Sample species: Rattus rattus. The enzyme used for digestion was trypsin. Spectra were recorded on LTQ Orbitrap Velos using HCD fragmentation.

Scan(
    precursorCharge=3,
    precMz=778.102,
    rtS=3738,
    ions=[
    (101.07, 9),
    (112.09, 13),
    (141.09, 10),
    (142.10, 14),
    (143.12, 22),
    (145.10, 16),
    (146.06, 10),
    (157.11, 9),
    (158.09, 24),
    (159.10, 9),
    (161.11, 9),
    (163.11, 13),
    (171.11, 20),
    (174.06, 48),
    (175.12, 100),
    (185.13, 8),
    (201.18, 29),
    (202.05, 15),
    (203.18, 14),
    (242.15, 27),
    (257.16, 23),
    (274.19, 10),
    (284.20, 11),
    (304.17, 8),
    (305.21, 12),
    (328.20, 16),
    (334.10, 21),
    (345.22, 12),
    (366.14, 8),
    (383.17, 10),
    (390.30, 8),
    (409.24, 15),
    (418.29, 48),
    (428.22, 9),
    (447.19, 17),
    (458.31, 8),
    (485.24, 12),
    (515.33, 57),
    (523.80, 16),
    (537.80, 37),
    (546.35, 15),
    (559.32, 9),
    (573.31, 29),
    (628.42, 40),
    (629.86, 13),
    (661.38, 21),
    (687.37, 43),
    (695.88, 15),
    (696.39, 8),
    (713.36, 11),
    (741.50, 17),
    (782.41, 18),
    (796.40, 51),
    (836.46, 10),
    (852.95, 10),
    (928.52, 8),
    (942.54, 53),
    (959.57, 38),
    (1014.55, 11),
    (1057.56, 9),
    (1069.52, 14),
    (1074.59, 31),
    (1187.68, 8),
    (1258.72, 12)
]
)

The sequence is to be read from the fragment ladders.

The precursor at m/z 778.102 with charge 3+ has a neutral mass of 2331.284 Da.

Start at 19.018 (water plus a proton) and follow the y series from the C-terminus:
y1 175.12: +156.10 = R
y2 274.19: +99.07 = V
y3 345.22: +71.03 = A
y4 458.31: +113.09 = L/I
y5 515.33: +57.02 = G
y6 628.42: +113.09 = L/I
y7 741.50: +113.08 = L/I
y 959.57: +218.07 = a gap, perhaps A + M(+15.99), or M + S
y 1187.68: +228.11 = a gap, perhaps D + L/I, or E + V, or M + P
The last y ion falls 1144.61 short of MH+, which corresponds to unidentified residues

We read the b series from the N-terminus, starting from a proton (1.007):
b1 418.29: +417.28 = L/I with the terminal +304.21
b2 546.35: +128.06 = Q
b3 661.38: +115.03 = D
b 1074.59: +413.21 = unidentified residues
b 1258.72: +184.13 = a gap, perhaps A + L/I

Joining the ladders at b 1074.59 and y 1187.68: 71.03 = A
Joining the ladders at b 1258.72 and y 1187.68: 113.10 = L/I
Joining the ladders at b 1258.72 and y 959.57: 115.01 = D

Result: (+304.21)-LQD[413.21 Da]ALD[218.07 Da]LLGLAVR, incomplete where a mass is shown. Read L as L or I.

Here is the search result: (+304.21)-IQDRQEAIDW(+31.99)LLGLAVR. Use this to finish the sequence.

413.21 = RQE (calculated 413.202)
218.07 = W(+31.99) (calculated 218.069)
Total: 2331.285 Da calculated, 2331.284 Da from the precursor.

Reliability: probable, 90%
Ions assigned: immonium Q = 101.07, immonium R-NH3 = 112.09, internal LG-CO = 143.12, y1-H2O+ = 157.11, y1-NH3+ = 158.09, internal LG = 171.11, y1+ = 175.12, internal AI = 185.13, internal GLA = 242.15, y2-NH3+ = 257.16, y2+ = 274.19, internal LLG = 284.20, cleaved tag = 305.21, y3-NH3+ = 328.20, internal DW(+31.99) = 334.10, y3+ = 345.22, a1+ = 390.30, b4++ = 409.24, b1+ = 418.29, internal IDW(+31.99) = 447.19, y4+ = 458.31, internal RQEA = 485.24, y5+ = 515.33, b6++ = 537.80, b2+ = 546.35, b7++ = 573.31, y6+ = 628.42, b8++ = 629.86, b3+ = 661.38, b9++ = 687.37, y7+ = 741.50, b10++ = 796.40, y14++ = 836.46, b11++ = 852.95, b5-NH3+ = 928.52, y8-NH3+ = 942.54, y8+ = 959.57, b6-NH3+ = 1057.56, b6+ = 1074.59, y10+ = 1187.68, b8+ = 1258.72